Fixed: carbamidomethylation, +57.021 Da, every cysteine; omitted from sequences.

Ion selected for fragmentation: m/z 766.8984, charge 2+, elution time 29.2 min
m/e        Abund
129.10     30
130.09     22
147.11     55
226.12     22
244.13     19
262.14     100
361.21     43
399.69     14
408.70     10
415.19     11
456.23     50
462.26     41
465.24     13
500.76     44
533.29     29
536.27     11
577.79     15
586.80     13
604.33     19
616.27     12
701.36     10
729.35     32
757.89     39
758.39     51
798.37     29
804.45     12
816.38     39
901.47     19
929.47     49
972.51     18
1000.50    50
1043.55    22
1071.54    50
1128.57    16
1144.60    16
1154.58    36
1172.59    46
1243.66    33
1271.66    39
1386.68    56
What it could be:
1. REENSISLAATVDK (prob. 0.99)
Mods: none | Theoretical neutral mass: 1531.7842 Da | Bonds covered: 10 of 13 | Precursor neutral mass: 1531.782 Da
Labelled peaks: 129.10: y1-H2O, 130.09: y1-NH3, 147.11: y1, 244.13: y2-H2O, 262.14: y2, 361.21: y3, 399.69: b7-H2O 2+, 408.70: b7 2+, 415.19: b3, 456.23: b8-H2O 2+, 462.26: y4, 465.24: b8 2+, 500.76: b9 2+, 533.29: y5, 536.27: b10 2+, 577.79: b11-H2O 2+, 586.80: b11 2+, 604.33: y6, 616.27: b5, 701.36: a6, 729.35: b6, 757.89: precursor-H2O 2+, 758.39: precursor-NH3 2+, 798.37: b7-H2O, 804.45: y8, 816.38: b7, 901.47: a8, 929.47: b8, 972.51: a9, 1000.50: b9, 1043.55: a10, 1071.54: b10, 1144.60: a11, 1154.58: b11-H2O, 1172.59: b11, 1243.66: a12, 1271.66: b12, 1386.68: b13

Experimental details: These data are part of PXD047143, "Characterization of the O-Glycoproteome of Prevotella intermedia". Sample source (organism): Prevotella intermedia ATCC 25611 = DSM 20706. Conditions of this sample: strain: ATCC 25611. enzyme=trypsin. MS used: Orbitrap Fusion Lumos.